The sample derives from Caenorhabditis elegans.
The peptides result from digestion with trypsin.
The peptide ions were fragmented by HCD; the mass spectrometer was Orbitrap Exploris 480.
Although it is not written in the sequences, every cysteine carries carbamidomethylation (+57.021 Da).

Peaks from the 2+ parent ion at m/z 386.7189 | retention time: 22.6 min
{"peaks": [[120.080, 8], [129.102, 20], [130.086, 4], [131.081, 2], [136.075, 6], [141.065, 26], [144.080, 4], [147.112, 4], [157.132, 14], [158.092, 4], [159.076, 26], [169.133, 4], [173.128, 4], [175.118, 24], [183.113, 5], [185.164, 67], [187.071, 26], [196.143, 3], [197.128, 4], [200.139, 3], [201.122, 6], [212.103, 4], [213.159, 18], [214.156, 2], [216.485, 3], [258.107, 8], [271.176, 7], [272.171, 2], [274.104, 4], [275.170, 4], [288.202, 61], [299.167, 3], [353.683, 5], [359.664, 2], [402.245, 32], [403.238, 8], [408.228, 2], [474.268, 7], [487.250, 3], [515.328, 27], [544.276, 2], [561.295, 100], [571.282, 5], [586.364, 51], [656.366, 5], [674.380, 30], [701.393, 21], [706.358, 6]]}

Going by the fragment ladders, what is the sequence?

With a charge of 2+, the precursor at m/z 386.7189 amounts to 771.423 Da as a neutral molecule.

Here is the y series, read from the C-terminus and starting from water plus a proton (19.018):
y1 175.118: +156.100 = R
y2 288.202: +113.084 = L/I
y3 402.245: +114.043 = N
y4 515.328: +113.083 = L/I
y5 586.364: +71.036 = A
y6 701.393: +115.029 = D
Between the last y ion and the whole peptide (MH+): 71.04 = A

From a start of one proton (1.007), the b ions read from the N-terminal end:
b? 187.071: +186.064 = possibly W, or A + D, or E + G
b? 258.107: +71.036 = A

The matched sequence, ADALNLR, has a theoretical mass of 771.424 Da. The ladders do not distinguish L from I.

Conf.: near certain, 99%
Assignments: 175.118 = y1 | 288.202 = y2 | 402.245 = y3 | 515.328 = y4 | 586.364 = y5 | 701.393 = y6 | 187.071 = b2 | 258.107 = b3 | 158.092 = y1-17 | 271.176 = y2-17 | 159.076 = a2